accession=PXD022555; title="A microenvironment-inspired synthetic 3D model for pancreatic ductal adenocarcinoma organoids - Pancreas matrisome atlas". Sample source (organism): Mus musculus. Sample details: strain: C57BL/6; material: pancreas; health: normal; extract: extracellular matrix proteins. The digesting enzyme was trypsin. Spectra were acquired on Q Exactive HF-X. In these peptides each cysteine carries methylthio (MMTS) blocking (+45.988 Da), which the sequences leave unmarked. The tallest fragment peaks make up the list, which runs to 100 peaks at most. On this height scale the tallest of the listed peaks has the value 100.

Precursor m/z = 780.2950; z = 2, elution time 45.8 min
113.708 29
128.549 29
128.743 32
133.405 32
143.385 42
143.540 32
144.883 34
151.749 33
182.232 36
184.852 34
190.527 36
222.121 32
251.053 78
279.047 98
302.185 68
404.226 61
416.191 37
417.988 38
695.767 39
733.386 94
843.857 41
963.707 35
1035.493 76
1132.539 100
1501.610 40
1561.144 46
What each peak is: a2 = 251.053, b2 = 279.047, y4 = 404.226, y7 = 733.386, y10 = 1035.493, y11 = 1132.539
Best match: CECPNGMTLDATGR (confidence 90%)
PTMs: only the fixed ones
Theoretical neutral mass: 1558.5707 Da
Precursor error: +3.1 ppm
Cleavages seen: 5 of 13
Protein: Fibrillin-1 (Fbn1, Q61554)
Species: Mus musculus
Observed mass: 1558.575 Da
Residues whose order the peaks leave open: C1-E2, N5-M7, T8-D10, A11-R14